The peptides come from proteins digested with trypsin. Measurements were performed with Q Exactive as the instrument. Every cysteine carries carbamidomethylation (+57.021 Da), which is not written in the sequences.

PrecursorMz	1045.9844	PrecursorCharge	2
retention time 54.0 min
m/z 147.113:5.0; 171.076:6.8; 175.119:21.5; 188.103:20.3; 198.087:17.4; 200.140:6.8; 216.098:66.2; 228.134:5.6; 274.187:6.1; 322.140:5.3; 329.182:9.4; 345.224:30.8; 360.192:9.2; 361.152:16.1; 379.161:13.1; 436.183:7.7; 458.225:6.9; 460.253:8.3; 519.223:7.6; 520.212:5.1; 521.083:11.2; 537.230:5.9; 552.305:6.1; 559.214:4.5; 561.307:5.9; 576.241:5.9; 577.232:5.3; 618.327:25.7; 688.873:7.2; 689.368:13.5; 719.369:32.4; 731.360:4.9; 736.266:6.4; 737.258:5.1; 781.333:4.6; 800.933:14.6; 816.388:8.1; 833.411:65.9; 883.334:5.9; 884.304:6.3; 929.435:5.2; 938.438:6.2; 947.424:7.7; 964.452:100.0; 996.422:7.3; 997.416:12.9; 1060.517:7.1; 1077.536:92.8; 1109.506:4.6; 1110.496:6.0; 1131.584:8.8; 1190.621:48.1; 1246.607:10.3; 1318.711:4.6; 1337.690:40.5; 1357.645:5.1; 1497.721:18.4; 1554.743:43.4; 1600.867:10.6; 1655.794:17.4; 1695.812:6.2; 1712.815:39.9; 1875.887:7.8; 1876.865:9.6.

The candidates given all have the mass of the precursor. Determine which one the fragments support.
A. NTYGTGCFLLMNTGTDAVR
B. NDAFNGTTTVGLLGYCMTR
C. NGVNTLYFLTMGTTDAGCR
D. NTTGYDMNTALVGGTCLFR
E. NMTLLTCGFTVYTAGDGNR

Answer: A
Match counts for b and y ions: 21 for A, 1 for B, 1 for C, 6 for D and 2 for E.

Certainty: 99%
Matched peaks: 175.119 y1; 188.103 a2; 198.087 b2-18; 216.098 b2; 274.187 y2; 322.140 int(TYG); 345.224 y3; 361.152 b3-18; 379.161 b3; 436.183 b4; 460.253 y4; 519.223 b5-18; 537.230 b5; 576.241 b6-18; 618.327 y6; 719.369 y7; 736.266 b7-18; 737.258 b7-17; 816.388 y8-17; 833.411 y8; 883.334 b8-18; 929.435 y17-18^2; 938.438 y17^2; 947.424 y9-17; 964.452 y9; 996.422 b9-18; 997.416 b9-17; 1060.517 y10-17; 1077.536 y10; 1109.506 b10-18; 1110.496 b10-17; 1190.621 y11; 1337.690 y12; 1497.721 y13; 1554.743 y14; 1655.794 y15; 1712.815 y16; 1875.887 y17; 1876.865 y17 isotope